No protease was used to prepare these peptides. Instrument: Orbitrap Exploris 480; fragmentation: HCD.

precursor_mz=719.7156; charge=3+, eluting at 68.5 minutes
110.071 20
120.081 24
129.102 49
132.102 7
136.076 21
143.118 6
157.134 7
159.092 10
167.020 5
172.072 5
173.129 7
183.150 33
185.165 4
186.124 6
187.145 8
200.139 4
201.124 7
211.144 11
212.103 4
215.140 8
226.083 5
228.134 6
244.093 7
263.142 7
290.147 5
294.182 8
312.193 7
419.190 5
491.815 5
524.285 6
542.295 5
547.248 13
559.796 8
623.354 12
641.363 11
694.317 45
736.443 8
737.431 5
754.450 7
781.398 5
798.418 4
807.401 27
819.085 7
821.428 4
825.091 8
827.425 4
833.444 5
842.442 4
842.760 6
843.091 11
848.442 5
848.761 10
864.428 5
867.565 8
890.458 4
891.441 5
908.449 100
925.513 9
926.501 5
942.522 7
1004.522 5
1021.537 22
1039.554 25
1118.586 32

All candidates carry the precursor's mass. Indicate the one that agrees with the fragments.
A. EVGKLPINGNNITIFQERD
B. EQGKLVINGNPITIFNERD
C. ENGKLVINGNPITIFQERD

The answer is C.

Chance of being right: 0.99
Matched peaks: 120.081 (imm F); 172.072 (internal NG); 183.150 (internal PI-CO); 186.124 (internal GK); 187.145 (internal IT-CO); 200.139 (internal IN-CO); 211.144 (internal PI); 212.103 (internal NP); 215.140 (internal IT); 226.083 (b2-H2O); 228.134 (internal IN); 244.093 (b2); 290.147 (y2); 294.182 (internal PIT-H2O); 312.193 (internal PIT); 419.190 (y3); 524.285 (b5-H2O); 542.295 (b5); 547.248 (y4); 559.796 (y9^2); 623.354 (b6-H2O); 641.363 (b6); 694.317 (y5); 736.443 (b7-H2O); 754.450 (b7); 807.401 (y6); 908.449 (y7); 925.513 (b9); 1021.537 (y8); 1039.554 (b10); 1118.586 (y9)